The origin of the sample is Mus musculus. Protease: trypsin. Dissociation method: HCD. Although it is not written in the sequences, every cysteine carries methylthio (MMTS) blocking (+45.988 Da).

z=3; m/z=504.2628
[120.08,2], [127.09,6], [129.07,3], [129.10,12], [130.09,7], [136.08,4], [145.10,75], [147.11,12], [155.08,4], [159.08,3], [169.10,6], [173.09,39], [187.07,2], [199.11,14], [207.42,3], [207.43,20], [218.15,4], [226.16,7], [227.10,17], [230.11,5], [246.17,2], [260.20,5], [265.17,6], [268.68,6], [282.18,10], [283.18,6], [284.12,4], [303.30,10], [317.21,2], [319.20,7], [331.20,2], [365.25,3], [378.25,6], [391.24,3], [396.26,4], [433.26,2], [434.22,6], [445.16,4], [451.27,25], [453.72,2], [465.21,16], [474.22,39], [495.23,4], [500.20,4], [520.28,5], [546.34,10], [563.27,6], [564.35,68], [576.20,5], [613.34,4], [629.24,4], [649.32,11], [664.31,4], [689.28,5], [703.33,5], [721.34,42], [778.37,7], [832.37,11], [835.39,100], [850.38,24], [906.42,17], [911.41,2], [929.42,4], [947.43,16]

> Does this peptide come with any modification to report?
Negative.

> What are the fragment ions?
ion	m/z
y1 +K	147.11
y2 +A	218.15
y3 +T	319.20
y4 +D	434.22
y5 +E	563.27
y6 +T	664.31
y7 +G	721.34
y8 +E	850.38
y9 +P	947.43
y9 2+	474.22
b2 +GP	155.08
b3 +K	283.18
b5 +PA	451.27
b6 +L	564.35
b7 2+ +P	331.20
y1-H2O	129.10
y1-NH3	130.09
y7-H2O	703.33
y8-H2O	832.37
y9-H2O	929.42
y9-H2O 2+	465.21
b3-H2O	265.17
b5-H2O	433.26
b6-H2O	546.34
a2	127.09
internal-TA-CO	145.10
internal-GT	159.08
internal-PA	169.10
internal-TA	173.09
internal-EG	187.07
internal-PE-CO	199.11
internal-PK	226.16
internal-PE	227.10
internal-PAL	282.18
internal-PEG	284.12
internal-PEGTED	629.24

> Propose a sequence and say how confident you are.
{"GPKPALPEGTEDTAK": "99%"}